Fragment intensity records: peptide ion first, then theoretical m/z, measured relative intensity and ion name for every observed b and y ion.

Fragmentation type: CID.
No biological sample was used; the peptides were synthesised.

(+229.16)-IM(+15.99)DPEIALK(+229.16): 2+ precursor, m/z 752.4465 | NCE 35
[343.254,7] b(1)
[376.276,31] y(1)
[489.360,10] y(2)
[490.290,5] b(2)
[560.397,7] y(3)
[605.317,66] b(3)
[673.481,24] y(4)
[702.369,7] b(4)
[802.524,3] y(5)
[831.412,12] b(5)
[899.576,100] y(6)
[944.496,3] b(6)
[1014.603,8] y(7)
[1015.533,8] b(7)
[1128.617,19] b(8)
[1161.639,5] y(8)

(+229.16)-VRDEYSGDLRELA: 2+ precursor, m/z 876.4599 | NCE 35
[329.239,4] b(1)
[485.340,4] b(2)
[488.283,2] y(4)
[512.259,2] y(9)^2+
[518.767,2] b(7)^2+
[576.280,7] b(8)^2+
[600.367,18] b(3)
[601.367,96] y(5)
[632.822,10] b(9)^2+
[634.294,3] y(11)^2+
[710.873,11] b(10)^2+
[712.344,15] y(12)^2+
[716.394,14] y(6)
[729.409,9] b(4)
[773.415,8] y(7)
[775.394,18] b(11)^2+
[831.936,59] b(12)^2+
[860.447,7] y(8)
[892.473,1] b(5)
[979.505,2] b(6)
[1023.511,10] y(9)
[1036.526,4] b(7)
[1151.553,100] b(8)
[1152.553,45] y(10)
[1264.637,2] b(9)
[1267.580,4] y(11)
[1423.681,3] y(12)

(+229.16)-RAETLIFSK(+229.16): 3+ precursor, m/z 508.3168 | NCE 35
[193.639,2] b(1)^2+
[293.679,14] b(3)^2+
[305.692,6] y(3)^2+
[344.203,12] b(4)^2+
[376.276,23] y(1)
[400.745,42] b(5)^2+
[457.308,100] b(2)
[463.308,62] y(2)
[530.821,27] b(7)^2+
[574.337,16] b(8)^2+
[586.351,1] b(3)
[610.376,77] y(3)
[687.399,2] b(4)
[723.460,12] y(4)
[800.483,15] b(5)
[836.544,3] y(5)
[913.567,11] b(6)
[937.592,3] y(6)
[1060.635,1] b(7)

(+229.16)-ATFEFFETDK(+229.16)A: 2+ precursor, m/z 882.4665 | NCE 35
[301.207,6] b(1)
[402.255,5] b(2)
[447.313,30] y(2)
[470.253,1] y(6)^2+
[543.787,3] y(7)^2+
[549.323,5] b(3)
[562.340,4] y(3)
[608.308,1] y(8)^2+
[663.387,13] y(4)
[678.366,21] b(4)
[681.843,6] y(9)^2+
[732.366,6] y(10)^2+
[792.430,12] y(5)
[825.434,21] b(5)
[837.943,100] b(10)^2+
[939.498,10] y(6)
[972.503,8] b(6)
[1086.567,18] y(7)
[1101.545,9] b(7)
[1202.593,5] b(8)
[1215.609,6] y(8)
[1317.620,28] b(9)
[1362.678,7] y(9)
[1463.726,9] y(10)

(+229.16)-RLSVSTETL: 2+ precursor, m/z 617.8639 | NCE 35
[233.150,10] y(2)
[343.232,3] b(4)^2+
[362.192,1] y(3)
[386.271,9] b(1)
[437.271,14] b(6)^2+
[499.355,4] b(2)
[501.793,95] b(7)^2+
[550.272,3] y(5)
[552.317,100] b(8)^2+
[586.387,26] b(3)
[685.456,8] b(4)
[772.488,5] b(5)
[849.456,5] y(8)
[873.536,5] b(6)
[1002.578,26] b(7)
[1103.626,2] b(8)

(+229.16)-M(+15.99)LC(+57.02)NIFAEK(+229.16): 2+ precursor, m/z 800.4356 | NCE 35
[362.216,2] y(4)^2+
[376.276,78] y(1)
[377.206,36] b(1)
[475.779,4] y(6)^2+
[490.290,16] b(2)
[505.318,36] y(2)
[555.794,6] y(7)^2+
[576.355,34] y(3)
[650.320,20] b(3)
[723.424,100] y(4)
[764.363,25] b(4)
[836.508,14] y(5)
[877.447,32] b(5)
[950.551,22] y(6)
[1024.516,15] b(6)
[1095.553,15] b(7)
[1110.582,32] y(7)
[1223.666,41] y(8)
[1224.595,71] b(8)

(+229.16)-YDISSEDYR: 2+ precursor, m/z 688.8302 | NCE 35
[338.182,77] y(2)
[393.234,3] b(1)
[453.209,3] y(3)
[508.260,25] b(2)
[621.345,5] b(3)
[669.284,3] y(5)
[708.377,3] b(4)
[756.316,3] y(6)
[795.409,2] b(5)
[869.400,20] y(7)
[924.451,6] b(6)
[984.427,3] y(8)
[1039.478,100] b(7)
[1202.542,3] b(8)

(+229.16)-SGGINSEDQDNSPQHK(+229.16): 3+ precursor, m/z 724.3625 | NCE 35
[257.171,14] y(2)^2+
[317.202,4] b(1)
[369.727,42] y(4)^2+
[374.224,3] b(2)
[376.276,61] y(1)
[413.243,19] y(5)^2+
[431.245,9] b(3)
[470.264,53] y(6)^2+
[513.335,83] y(2)
[527.778,10] y(7)^2+
[544.329,29] b(4)
[591.807,41] y(8)^2+
[641.393,15] y(3)
[649.320,23] y(9)^2+
[658.372,29] b(5)
[713.842,31] y(10)^2+
[738.446,100] y(4)
[745.404,17] b(6)
[757.358,6] y(11)^2+
[814.379,6] y(12)^2+
[825.478,13] y(5)
[874.447,42] b(7)
[898.406,23] b(15)^2+
[899.432,14] y(14)^2+
[927.943,4] y(15)^2+
[939.521,7] y(6)
[989.474,95] b(8)
[1054.548,8] y(7)
[1117.532,18] b(9)
[1182.606,2] y(8)
[1232.559,53] b(10)
[1297.633,1] y(9)
[1346.602,14] b(11)
[1433.634,20] b(12)
[1658.745,3] b(14)

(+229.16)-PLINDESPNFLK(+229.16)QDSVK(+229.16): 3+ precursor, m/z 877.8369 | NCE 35
[376.276,37] y(1)
[440.307,16] b(2)
[475.344,4] y(2)
[553.391,17] b(3)
[562.376,66] y(3)
[581.863,11] y(6)^2+
[638.405,11] y(7)^2+
[667.434,12] b(4)
[677.403,11] y(4)
[711.940,20] y(8)^2+
[768.961,6] y(9)^2+
[782.461,61] b(5)
[805.462,19] y(5)
[817.488,18] y(10)^2+
[861.004,45] y(11)^2+
[911.504,17] b(6)
[914.024,30] b(12)^2+
[925.525,65] y(12)^2+
[978.054,14] b(13)^2+
[983.038,8] y(13)^2+
[998.536,29] b(7)
[1035.567,100] b(14)^2+
[1040.060,51] y(14)^2+
[1079.083,16] b(15)^2+
[1095.588,4] b(8)
[1096.602,12] y(15)^2+
[1128.617,27] b(16)^2+
[1153.144,7] y(16)^2+
[1162.720,8] y(6)
[1209.631,4] b(9)
[1275.804,5] y(7)
[1356.700,6] b(10)
[1469.784,5] b(11)
[1536.915,1] y(9)
[1633.968,4] y(10)